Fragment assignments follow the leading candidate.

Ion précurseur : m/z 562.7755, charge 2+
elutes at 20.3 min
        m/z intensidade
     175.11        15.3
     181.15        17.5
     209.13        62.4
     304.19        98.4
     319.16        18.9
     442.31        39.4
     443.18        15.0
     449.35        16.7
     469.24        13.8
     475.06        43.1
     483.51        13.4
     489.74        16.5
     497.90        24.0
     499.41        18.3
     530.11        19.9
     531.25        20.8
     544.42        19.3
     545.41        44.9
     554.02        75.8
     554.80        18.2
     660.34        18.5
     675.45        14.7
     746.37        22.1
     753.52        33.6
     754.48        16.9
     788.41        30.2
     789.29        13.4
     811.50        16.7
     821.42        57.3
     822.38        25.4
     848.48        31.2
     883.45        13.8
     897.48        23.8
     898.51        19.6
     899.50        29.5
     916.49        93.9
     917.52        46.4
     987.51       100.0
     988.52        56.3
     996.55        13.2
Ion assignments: 175.11 y1, 304.19 y2, 660.34 y5, 788.41 y6, 916.49 y7, 987.51 y8, 209.13 b2, 821.42 b7, 899.50 y7-NH3, 319.16 b3-H2O, 181.15 a2, 554.02 precursor-H2O++, 789.29 y6 13C, 822.38 b7 13C, 917.52 y7 13C, 988.52 y8 13C
Top candidate: HAQQQLDER
Confidence: near certain, 99%
Chemical formula: C45H73N17O17; Monoisotopic mass: 1123.5370 Da; Precursor error: -0.5 ppm; Bond coverage: 6 of 8; Order not fixed by the main ion series: Q5-D7

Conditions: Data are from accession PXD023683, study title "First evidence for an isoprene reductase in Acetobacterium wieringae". Sample details: organism: enrichment culture (Acetobacterium wieringae and Comamonas sp.); material: cells; medium: H2/bicarbonate minimal medium; treatment: no isoprene; time: 10 days. Peptides were produced with trypsin as the protease. Acquisition details: instrument Orbitrap Fusion Lumos, fragmentation HCD. Low-resolution MS/MS; allow 0.5 m/z on fragment masses.